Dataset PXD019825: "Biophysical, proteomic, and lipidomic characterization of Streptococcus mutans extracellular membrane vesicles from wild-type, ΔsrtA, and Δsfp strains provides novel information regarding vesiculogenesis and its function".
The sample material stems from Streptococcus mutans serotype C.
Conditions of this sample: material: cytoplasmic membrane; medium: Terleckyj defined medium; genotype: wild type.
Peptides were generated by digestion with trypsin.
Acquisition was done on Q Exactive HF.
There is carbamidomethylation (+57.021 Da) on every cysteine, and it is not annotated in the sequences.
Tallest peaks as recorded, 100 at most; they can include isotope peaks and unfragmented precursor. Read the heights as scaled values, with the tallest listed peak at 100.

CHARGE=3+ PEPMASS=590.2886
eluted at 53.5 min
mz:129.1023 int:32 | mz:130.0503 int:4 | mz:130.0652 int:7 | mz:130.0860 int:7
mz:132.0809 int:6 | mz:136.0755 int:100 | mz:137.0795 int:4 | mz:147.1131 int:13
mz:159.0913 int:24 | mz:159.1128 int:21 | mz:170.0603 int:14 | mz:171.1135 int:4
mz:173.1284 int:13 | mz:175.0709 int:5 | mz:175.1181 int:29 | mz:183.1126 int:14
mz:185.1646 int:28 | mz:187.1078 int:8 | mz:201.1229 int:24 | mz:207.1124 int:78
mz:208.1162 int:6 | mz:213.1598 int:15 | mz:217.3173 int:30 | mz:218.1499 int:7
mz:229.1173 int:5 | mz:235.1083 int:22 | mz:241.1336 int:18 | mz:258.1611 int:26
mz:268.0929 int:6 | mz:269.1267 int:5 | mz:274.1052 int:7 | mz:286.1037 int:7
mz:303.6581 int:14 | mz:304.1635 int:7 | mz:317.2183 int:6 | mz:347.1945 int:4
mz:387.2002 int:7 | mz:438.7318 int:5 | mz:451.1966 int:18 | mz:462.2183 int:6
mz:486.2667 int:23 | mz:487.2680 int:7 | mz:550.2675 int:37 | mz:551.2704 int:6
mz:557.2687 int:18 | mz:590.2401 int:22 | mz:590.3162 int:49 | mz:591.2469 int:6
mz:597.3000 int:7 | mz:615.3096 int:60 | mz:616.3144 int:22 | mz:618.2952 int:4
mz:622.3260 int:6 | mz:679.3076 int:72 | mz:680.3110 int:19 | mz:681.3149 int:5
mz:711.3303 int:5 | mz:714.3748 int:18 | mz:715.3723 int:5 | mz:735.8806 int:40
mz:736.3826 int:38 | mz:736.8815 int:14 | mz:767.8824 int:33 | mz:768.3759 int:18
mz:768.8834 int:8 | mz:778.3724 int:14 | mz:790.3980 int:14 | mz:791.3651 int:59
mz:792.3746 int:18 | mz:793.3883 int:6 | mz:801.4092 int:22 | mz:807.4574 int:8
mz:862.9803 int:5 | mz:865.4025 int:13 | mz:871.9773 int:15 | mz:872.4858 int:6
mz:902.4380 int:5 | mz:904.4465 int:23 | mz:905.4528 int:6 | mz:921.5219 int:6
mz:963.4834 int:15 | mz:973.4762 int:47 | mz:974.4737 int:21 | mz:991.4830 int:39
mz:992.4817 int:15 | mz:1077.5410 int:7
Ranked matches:
1. AYLDRGDLSVEVM(ox)ER (prob. 99%)
PTMs: oxidation on M13; Formula: C74H121N21O27S; Mass error: -1.2 ppm; Bond coverage: 10 of 14; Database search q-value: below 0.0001; From protein: Glucose-1-phosphate thymidylyltransferase (rmlA, P95778); Protein positions: 203-217; Residues whose order the peaks leave open: A1-Y2, D4-D7
Peak annotations: immonium Y = 136.0755, immonium Y 13C = 137.0795, int SV-CO = 159.1128, int LS-CO = 173.1284, y1 = 175.1181, int LS-H2O = 183.1126, int SV = 187.1078, int LS = 201.1229, a2 = 207.1124, a2 13C = 208.1162, int LD = 229.1173, b2 = 235.1083, y2 = 304.1635, y3-CH4SO = 387.2002, y3 = 451.1966, y4-CH4SO = 486.2667, y4-CH4SO 13C = 487.2680, y4 = 550.2675, y4 13C = 551.2704, y5-CH4SO = 615.3096, y5-CH4SO 13C = 616.3144, y5 = 679.3076, y5 13C = 680.3110, y5 13C2 = 681.3149, y12 2+ = 711.3303, y6-CH4SO = 714.3748, y6-CH4SO 13C = 715.3723, y13-CH4SO 2+ = 735.8806, y13-CH4SO 2+ 13C = 736.3826, y13-CH4SO 2+ 13C2 = 736.8815, y13 2+ = 767.8824, y6 = 778.3724, b7 = 791.3651, b7 13C = 792.3746, y7-CH4SO = 801.4092, y7 = 865.4025, b8 = 904.4465, b8 13C = 905.4528, a9 = 963.4834, b9-H2O = 973.4762, b9-H2O 13C = 974.4737, b9 = 991.4830, b9 13C = 992.4817